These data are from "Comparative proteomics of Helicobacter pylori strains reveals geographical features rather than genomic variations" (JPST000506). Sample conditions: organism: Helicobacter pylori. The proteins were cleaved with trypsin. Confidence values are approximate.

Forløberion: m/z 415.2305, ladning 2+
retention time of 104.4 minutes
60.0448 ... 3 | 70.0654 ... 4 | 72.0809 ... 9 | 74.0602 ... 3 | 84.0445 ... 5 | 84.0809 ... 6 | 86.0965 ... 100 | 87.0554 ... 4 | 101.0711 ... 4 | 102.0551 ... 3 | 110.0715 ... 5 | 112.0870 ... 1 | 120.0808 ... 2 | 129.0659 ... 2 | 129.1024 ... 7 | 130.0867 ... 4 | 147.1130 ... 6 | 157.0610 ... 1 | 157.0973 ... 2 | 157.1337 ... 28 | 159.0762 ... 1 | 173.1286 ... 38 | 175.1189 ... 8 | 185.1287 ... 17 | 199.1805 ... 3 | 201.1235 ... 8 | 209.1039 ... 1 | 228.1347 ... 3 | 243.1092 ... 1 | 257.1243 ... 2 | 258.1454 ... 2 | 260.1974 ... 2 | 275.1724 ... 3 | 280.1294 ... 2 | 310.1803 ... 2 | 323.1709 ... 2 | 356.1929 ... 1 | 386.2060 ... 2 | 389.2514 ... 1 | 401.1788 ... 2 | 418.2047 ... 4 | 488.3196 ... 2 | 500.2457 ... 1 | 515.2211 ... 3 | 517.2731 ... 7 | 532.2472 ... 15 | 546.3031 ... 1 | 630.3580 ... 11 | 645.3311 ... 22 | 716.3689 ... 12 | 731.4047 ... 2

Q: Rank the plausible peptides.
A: LALNNER
Assignment confidence: secure

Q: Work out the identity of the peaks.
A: 175.1189 (y(1)+ +R), 418.2047 (y(3)+ +NE), 532.2472 (y(4)+ +N), 645.3311 (y(5)+ +L), 323.1709 (y(5)++), 716.3689 (y(6)+ +A), 185.1287 (b(2)+ +LA), 401.1788 (y(3)-NH3+), 515.2211 (y(4)-NH3+), 157.1337 (a(2)+), 228.1347 (internal LN), 84.0445 (imm(E-H2O)), 86.0965 (imm(L/I)), 87.0554 (imm(N)), 102.0551 (imm(E)), 112.0870 (imm(R-NH3))